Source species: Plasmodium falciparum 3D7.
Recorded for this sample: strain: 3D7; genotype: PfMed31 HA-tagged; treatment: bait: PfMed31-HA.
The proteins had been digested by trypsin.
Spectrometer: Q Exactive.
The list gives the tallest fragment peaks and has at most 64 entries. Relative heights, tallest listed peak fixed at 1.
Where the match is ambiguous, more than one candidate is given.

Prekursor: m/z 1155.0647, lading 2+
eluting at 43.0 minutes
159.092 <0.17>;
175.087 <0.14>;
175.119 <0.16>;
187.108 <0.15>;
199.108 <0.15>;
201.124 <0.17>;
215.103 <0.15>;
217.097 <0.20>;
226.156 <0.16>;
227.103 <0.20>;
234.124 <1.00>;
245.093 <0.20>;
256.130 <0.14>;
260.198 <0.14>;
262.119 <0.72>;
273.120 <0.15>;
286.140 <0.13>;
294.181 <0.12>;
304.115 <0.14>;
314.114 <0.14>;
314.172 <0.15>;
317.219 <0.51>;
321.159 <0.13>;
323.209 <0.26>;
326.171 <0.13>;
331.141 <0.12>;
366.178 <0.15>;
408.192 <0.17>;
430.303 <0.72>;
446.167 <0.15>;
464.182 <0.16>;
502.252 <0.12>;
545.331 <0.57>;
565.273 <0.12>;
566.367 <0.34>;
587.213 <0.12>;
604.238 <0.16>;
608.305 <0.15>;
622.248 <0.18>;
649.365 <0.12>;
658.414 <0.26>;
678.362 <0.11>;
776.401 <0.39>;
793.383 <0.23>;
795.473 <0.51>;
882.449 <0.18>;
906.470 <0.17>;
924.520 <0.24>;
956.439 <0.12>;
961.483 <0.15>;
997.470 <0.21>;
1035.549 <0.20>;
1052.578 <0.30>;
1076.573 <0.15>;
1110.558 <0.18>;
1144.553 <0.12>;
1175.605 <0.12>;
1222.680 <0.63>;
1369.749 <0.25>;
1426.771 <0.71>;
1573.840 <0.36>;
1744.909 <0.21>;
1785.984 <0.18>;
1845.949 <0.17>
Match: NFSDTGNFGFGIQEHIDLGIK (prob. 99%)
Mods: none; Formula: C104H153N27O33; Calculated mass: 2308.1124 Da; Share of listed intensity explained: 60%; Backbone bonds with an ion: 16 of 20; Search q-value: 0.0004; Protein match: 60S ribosomal protein L11a, putative (PF3D7_0719600, Q8IBQ6); Protein's organism: Plasmodium falciparum; Measured neutral mass: 2308.115 Da; Order not shown by the fragments: N1-F2, S3-D4, G11-I12, I20-K21
Fragment matches:
159.092 <0.17> [unassigned];
175.087 <0.14> [unassigned];
175.119 <0.16> [unassigned];
187.108 <0.15> [unassigned];
199.108 <0.15> [unassigned];
201.124 <0.17> [unassigned];
215.103 <0.15> [unassigned];
217.097 <0.20> [unassigned];
226.156 <0.16> [unassigned];
227.103 <0.20> [unassigned];
234.124 <1.00> [a2];
245.093 <0.20> [b2-NH3];
256.130 <0.14> [unassigned];
260.198 <0.14> [y2];
262.119 <0.72> [b2];
273.120 <0.15> [int TGN];
286.140 <0.13> [int DLG];
294.181 <0.12> [unassigned];
304.115 <0.14> [int SDT];
314.114 <0.14> [unassigned];
314.172 <0.15> [unassigned];
317.219 <0.51> [y3];
321.159 <0.13> [a3];
323.209 <0.26> [unassigned];
326.171 <0.13> [unassigned];
331.141 <0.12> [b3-H2O];
366.178 <0.15> [int HID];
408.192 <0.17> [unassigned];
430.303 <0.72> [y4];
446.167 <0.15> [b4-H2O];
464.182 <0.16> [b4];
502.252 <0.12> [unassigned];
545.331 <0.57> [y5];
565.273 <0.12> [unassigned];
566.367 <0.34> [unassigned];
587.213 <0.12> [unassigned];
604.238 <0.16> [b6-H2O];
608.305 <0.15> [unassigned];
622.248 <0.18> [b6];
649.365 <0.12> [unassigned];
658.414 <0.26> [y6];
678.362 <0.11> [unassigned];
776.401 <0.39> [unassigned];
793.383 <0.23> [unassigned];
795.473 <0.51> [y7];
882.449 <0.18> [unassigned];
906.470 <0.17> [unassigned];
924.520 <0.24> [y8];
956.439 <0.12> [unassigned];
961.483 <0.15> [unassigned];
997.470 <0.21> [unassigned];
1035.549 <0.20> [y9-NH3];
1052.578 <0.30> [y9];
1076.573 <0.15> [unassigned];
1110.558 <0.18> [unassigned];
1144.553 <0.12> [unassigned];
1175.605 <0.12> [unassigned];
1222.680 <0.63> [y11];
1369.749 <0.25> [y12];
1426.771 <0.71> [y13];
1573.840 <0.36> [y14];
1744.909 <0.21> [y16];
1785.984 <0.18> [unassigned];
1845.949 <0.17> [y17]